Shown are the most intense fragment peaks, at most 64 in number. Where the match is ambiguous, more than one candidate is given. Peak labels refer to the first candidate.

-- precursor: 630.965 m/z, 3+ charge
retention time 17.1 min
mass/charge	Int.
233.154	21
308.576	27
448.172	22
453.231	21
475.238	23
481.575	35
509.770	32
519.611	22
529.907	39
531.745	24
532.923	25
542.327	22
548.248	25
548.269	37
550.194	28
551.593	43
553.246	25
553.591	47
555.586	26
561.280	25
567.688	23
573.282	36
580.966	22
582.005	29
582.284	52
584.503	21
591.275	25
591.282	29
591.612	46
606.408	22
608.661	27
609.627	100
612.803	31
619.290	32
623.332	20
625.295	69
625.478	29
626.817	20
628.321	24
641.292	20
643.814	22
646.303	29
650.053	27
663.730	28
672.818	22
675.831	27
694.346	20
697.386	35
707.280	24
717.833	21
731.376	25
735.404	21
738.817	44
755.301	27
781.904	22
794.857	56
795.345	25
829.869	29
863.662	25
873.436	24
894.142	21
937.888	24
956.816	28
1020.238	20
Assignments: 233.154 -> y(2) +LT | 755.301 -> b(8) | 829.869 -> b(16)++ | 717.833 -> y(13)-NH3++ | 609.627 -> p-CH4SO+++ | 625.295 -> p-NH3+++
Sequence: SSGAHGEEGSARM(+15.99)WKALT
Confidence: 0.60
Other candidates: none
Observed mass: 1889.873 Da

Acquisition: The sample material stems from Mus musculus. Experimental condition: material: liver; extract: endogenous peptide extract. These peptides were analyzed without prior protease digestion. Acquired on timsTOF HT.